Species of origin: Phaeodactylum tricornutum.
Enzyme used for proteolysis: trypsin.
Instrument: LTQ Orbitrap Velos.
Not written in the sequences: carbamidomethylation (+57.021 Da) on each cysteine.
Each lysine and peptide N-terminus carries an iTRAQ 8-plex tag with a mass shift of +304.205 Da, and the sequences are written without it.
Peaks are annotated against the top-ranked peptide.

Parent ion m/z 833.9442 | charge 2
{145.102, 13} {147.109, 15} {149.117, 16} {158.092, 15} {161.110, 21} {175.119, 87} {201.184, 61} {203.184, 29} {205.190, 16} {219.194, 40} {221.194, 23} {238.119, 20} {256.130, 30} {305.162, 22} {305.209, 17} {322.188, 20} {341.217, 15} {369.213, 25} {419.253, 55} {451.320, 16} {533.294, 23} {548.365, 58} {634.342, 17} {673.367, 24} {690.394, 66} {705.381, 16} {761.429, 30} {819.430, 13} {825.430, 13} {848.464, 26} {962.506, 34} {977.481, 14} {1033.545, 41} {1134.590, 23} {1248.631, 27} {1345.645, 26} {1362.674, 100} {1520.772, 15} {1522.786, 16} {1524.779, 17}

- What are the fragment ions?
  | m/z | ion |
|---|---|
| 175.119 | y1 |
| 690.394 | y6 |
| 419.253 | b1 |
| 1033.545 | y10 |
| 962.506 | y9 |
| 761.429 | y7 |
| 256.130 | SAP internal |
| 1248.631 | y12 |
| 848.464 | y8 |
| 369.213 | PSAI internal |
| 673.367 | y6-NH3 |
| 533.294 | b2 |
| 1134.590 | y11 |
| 305.162 | y2-NH3 |
| 238.119 | SAP-H2O internal |
| 322.188 | y2 |
| 634.342 | b3 |
| 705.381 | b4 |
| 158.092 | y1-NH3 |
| 825.430 | parent-NH3++ |
| 819.430 | b5 |

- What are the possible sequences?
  {"NNTANSAPSAIFR": "confident"}

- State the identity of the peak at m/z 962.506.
  The peak at m/z 962.506 comes from y9, that is, the last 9 residues (NSAPSAIFR), charge 1+.

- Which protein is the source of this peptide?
  CSC1/OSCA1-like cytosolic domain-containing protein (PHATRDRAFT_43746, B7FTB6), residues 439 to 451.